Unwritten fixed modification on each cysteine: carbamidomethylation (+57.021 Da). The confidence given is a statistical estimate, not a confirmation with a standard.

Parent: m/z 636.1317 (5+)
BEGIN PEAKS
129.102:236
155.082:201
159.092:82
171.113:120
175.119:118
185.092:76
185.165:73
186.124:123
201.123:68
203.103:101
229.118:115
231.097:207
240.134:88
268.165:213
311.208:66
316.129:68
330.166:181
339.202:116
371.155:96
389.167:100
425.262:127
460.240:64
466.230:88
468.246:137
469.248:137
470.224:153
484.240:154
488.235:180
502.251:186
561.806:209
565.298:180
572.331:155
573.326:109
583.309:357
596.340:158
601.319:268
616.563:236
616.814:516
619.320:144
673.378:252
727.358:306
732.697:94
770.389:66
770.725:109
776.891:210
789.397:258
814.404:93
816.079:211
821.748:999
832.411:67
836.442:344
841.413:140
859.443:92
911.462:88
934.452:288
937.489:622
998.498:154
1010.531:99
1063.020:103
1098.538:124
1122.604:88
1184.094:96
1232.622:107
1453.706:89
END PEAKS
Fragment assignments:
175.119 y1
425.262 y3
572.331 y4
673.378 y5
836.442 y6
937.489 y7
469.248 y7++
1122.604 y9
561.806 y9++
619.320 y10++
1453.706 y12
727.358 y12++
776.891 y13++
841.413 y14++
934.452 y15++
998.498 y16++
1063.020 y17++
1098.538 y18++
732.697 y18+++
770.389 y19+++
789.397 y20+++
821.748 y21+++
859.443 y22+++
171.113 b2
502.251 b5
601.319 b6
460.240 y7-H2O++
832.411 y14-H2O++
484.240 b5-H2O
583.309 b6-H2O
573.326 a6
155.082 internal-PG
185.092 internal-TT-H2O
186.124 internal-GK
201.123 internal-EV-CO
203.103 internal-TT
229.118 internal-EV
231.097 internal-TE
268.165 internal-IPG
316.129 internal-WE
330.166 internal-TEV
339.202 internal-PGLA
389.167 internal-GTTE
468.246 internal-PGLAE
596.340 internal-PGLAEK
159.092 imm(W)
770.725 y19+++ iso1
Leading candidate: IGTTEVIPGLAEKWEVSEDGKTYTFHLR - 99%
PTMs: none
Calculated monoisotopic mass: 3175.6190 Da
Precursor mass error: +1.0 ppm
Share of listed intensity explained: 77%
Bond coverage: 21 of 27
Protein: Dipeptide-binding protein (dppA, P23847)
Species: Escherichia coli
Observed mass: 3175.622 Da
Order not fixed by the main ion series: I1-G2, T3-E5, S17-E18, G20-K21, H26-L27

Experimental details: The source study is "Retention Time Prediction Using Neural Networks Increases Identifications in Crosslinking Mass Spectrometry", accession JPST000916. organism=Escherichia coli. The sample: material: Fanconi anaemia monoubiquitin ligase complex; extract: SCX fractionation; fraction: SCX 25 to 28. The peptides come from proteins digested with trypsin. The mass spectrometer was Q Exactive.